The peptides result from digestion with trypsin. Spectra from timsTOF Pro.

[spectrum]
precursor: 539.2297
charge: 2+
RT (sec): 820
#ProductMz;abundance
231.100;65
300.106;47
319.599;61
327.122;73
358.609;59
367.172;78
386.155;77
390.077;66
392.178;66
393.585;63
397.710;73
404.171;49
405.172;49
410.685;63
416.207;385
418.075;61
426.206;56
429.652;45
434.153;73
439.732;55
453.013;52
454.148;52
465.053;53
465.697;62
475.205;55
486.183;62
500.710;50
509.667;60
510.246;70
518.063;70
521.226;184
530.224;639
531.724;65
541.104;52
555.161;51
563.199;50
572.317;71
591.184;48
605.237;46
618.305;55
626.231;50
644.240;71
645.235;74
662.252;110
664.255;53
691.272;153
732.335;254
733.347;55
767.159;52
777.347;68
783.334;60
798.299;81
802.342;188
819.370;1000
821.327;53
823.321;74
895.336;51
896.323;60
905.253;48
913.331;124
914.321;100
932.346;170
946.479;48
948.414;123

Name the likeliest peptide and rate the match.
EESC(cam)RPGDK [99%]

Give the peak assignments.
231.10: a2+ | 416.21: y4+ | 426.21: internal RPGD | 465.70: y8-H2O++ | 530.22: prec-H2O++ | 572.32: y5+ | 644.24: b5-H2O+ | 645.24: b5-NH3+ | 662.25: b5+ | 732.34: y6+ | 798.30: b7-H2O+ | 802.34: y7-NH3+ | 819.37: y7+ | 913.33: b8-H2O+ | 914.32: b8-NH3+ | 948.41: y8+

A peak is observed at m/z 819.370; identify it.
Assignment for m/z 819.370: y7+, i.e. the last 7 residues (SCRPGDK), charge 1+.

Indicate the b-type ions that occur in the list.
b5.

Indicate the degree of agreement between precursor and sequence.
Calculated m/z 539.2351 implies an error of -10.0 ppm.